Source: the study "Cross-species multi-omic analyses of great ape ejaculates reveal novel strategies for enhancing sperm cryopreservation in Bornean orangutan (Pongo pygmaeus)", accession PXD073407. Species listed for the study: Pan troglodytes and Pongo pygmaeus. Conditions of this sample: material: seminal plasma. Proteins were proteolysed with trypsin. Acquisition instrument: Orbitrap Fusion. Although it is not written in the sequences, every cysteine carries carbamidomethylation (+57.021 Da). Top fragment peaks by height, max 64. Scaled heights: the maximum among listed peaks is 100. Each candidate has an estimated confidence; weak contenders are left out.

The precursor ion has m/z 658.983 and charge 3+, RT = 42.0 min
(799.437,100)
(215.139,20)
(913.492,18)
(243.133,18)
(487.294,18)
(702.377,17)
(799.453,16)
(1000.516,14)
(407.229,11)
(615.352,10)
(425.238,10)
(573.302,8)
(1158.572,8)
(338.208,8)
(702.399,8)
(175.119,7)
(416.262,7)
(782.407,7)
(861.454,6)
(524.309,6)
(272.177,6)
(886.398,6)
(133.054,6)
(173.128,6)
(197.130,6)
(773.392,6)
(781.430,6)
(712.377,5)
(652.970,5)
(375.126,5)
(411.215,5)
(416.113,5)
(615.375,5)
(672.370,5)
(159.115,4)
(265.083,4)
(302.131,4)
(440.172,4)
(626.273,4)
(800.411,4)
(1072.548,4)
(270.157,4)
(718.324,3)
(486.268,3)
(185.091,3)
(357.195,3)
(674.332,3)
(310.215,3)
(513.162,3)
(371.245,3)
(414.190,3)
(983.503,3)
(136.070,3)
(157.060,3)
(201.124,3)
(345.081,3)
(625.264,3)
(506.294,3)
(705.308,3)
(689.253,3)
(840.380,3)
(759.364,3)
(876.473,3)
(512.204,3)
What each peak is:
175.119  y1 +R
416.262  y3 +QL
487.294  y4 +A
615.352  y5 +Q
702.399  y6 +S
799.437  y7 +P
913.492  y8 +N
1000.516  y9 +S
1158.572  y11 +SA
243.133  b2 +EI
781.430  y7-H2O
782.407  y7-NH3
983.503  y9-NH3
338.208  b3-H2O
425.238  b4-H2O
524.309  b5-H2O
886.398  b8-H2O
215.139  a2
173.128  int(LS-CO)
185.091  int(PS)
201.124  int(LS)
Assignment: EILSVDCSASNPSQAQLR
Posterior probability: 99%
Modifications: only the fixed ones
Molecular formula: C80H135N25O31S
Calculated mass: 1973.9477 Da
Intensity explained: 58%
Bond coverage: 10 of 17
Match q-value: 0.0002
Species: Pan troglodytes
Order not fixed by the main ion series: E1-I2, L3-C7, S8-A9, Q16-L17